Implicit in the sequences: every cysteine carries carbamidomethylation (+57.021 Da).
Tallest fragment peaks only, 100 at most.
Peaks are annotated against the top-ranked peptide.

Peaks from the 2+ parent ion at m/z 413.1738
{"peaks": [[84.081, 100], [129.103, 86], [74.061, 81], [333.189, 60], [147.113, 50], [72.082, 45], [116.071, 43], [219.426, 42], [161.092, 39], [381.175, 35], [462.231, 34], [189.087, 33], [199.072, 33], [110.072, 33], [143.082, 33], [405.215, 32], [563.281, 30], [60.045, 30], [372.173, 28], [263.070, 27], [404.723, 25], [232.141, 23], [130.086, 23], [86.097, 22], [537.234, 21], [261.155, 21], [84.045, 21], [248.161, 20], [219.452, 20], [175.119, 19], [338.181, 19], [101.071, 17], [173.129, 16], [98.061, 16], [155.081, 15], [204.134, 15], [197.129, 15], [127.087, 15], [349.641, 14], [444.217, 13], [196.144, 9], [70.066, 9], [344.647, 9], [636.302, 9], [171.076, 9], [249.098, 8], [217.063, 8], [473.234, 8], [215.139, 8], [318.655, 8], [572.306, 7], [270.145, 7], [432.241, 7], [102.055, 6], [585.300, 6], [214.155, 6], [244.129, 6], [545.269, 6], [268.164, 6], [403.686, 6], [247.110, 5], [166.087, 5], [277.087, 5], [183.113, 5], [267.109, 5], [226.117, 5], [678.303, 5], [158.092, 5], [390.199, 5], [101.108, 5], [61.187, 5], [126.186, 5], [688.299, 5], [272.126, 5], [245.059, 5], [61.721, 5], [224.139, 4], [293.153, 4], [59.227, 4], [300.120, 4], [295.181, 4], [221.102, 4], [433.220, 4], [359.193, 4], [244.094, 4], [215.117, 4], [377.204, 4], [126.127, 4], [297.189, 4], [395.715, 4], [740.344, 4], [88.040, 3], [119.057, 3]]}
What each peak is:
ion	m/z
y1 +R	175.119
y2 +G	232.141
y3 +T	333.189
y4 +E	462.231
y5 +T	563.281
y6 +D	678.303
b2 +M[+15.9949]D	263.070
y1-NH3	158.092
y2-NH3	215.117
y4-H2O	444.217
y5-H2O	545.269
b2-CH4SO	199.072
b2-H2O	245.059
b3-CH4SO	300.120
precursor-CH4SO(2+)	381.175
Imm-T	74.061
Imm-E-H2O	84.045
Imm-D	88.040
Imm-E	102.055
Proposed sequence: M[+15.9949]DTETGR
Match confidence: 0.90
Lower-ranked matches: -
Mods: oxidation on M1
Chemical formula: C30H52N10O15S
Calculated mass: 824.3334 Da
Error: -0.5 ppm
Precursor neutral mass: 824.333 Da
Order not fixed by the main ion series: none

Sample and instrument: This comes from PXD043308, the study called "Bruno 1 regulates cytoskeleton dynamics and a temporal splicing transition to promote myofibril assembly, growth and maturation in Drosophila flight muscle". Sample species: Drosophila melanogaster. Conditions of this sample: material: flight muscle. Digestion of the proteins employed trypsin. Fragmentation by HCD; spectra measured on Q Exactive HF.